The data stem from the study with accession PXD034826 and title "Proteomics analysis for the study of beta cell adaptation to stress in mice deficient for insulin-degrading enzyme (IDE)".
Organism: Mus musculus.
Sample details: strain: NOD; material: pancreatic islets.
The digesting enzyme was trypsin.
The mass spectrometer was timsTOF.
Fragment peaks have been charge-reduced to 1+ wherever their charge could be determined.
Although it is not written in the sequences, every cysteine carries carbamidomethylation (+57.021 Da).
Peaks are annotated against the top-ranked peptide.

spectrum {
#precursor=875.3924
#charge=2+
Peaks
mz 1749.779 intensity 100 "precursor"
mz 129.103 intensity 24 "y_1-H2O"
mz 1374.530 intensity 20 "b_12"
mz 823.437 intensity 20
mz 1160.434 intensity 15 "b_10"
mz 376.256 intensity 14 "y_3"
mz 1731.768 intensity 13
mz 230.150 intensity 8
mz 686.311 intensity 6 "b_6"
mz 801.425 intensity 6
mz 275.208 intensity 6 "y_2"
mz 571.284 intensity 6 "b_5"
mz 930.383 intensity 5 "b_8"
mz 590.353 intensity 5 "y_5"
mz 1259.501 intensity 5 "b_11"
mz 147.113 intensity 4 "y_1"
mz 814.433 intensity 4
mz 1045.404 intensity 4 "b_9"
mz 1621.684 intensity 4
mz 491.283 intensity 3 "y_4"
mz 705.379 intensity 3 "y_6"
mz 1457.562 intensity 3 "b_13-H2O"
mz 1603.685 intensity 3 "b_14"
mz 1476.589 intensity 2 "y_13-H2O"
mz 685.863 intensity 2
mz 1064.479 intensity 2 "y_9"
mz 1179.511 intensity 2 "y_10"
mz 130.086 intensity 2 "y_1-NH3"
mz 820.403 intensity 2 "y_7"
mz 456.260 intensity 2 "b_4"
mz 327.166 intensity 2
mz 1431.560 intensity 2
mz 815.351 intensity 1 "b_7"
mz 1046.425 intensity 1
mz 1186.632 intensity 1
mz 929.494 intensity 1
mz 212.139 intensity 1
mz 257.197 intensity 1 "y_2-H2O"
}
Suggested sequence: RVAEDDEDDDVDTKK
Conf.: confident, 99%
Next best: none
Precursor error: +0.1 ppm | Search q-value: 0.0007 | Neutral mass: 1748.770 Da | Order not shown by the fragments: R1-E4